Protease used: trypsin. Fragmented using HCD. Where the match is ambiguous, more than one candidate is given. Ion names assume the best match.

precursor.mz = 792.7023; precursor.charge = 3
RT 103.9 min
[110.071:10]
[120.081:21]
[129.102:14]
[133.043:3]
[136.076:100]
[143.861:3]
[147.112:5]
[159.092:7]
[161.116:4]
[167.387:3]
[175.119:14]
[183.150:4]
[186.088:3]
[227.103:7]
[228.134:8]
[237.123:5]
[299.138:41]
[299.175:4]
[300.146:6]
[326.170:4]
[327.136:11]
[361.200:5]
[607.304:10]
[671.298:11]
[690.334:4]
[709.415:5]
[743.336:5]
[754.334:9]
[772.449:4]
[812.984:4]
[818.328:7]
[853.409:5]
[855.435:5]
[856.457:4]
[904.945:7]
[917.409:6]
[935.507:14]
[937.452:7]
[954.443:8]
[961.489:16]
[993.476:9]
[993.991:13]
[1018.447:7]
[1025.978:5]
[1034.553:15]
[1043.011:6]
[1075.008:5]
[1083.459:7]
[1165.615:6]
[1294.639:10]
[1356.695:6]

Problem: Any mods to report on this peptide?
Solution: Yes. Modification(s): oxidation on M13 and oxidation on M15.

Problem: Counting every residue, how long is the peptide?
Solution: It has 17 residues.

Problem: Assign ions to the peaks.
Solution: 175.119 (y1 +R), 361.200 (y2 +W), 671.298 (y4 +YM[Oxidation]), 818.328 (y5 +M[Oxidation]), 327.136 (b2 +YY), 709.415 (b5 +ILR), 935.507 (b7 +PE), 1034.553 (b8 +V), 1165.615 (b9 +M), 1294.639 (b10 +E), 853.409 (b13²⁺ +TYM[Oxidation]), 607.304 (y4-CH4SO), 754.334 (y5-CH4SO), 1018.447 (y7-CH4SO), 299.138 (a2), 227.103 (int. PE), 326.170 (int. PEV), 136.076 (imm. Y), 159.092 (imm. W)

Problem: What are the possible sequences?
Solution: YYILRPEVMETYM[Oxidation]YM[Oxidation]WR, firm

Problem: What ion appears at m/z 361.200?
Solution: Peak at m/z 361.200, assigned y2: the last 2 residues (WR), charge 1+.

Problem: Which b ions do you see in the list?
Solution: b2, b5, b7, b8, b9, b10 and b13.

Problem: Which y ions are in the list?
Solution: y1, y2, y4 and y5.

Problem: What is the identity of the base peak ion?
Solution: At m/z 136.076 the ion is imm. Y, which denotes the immonium ion of tyrosine.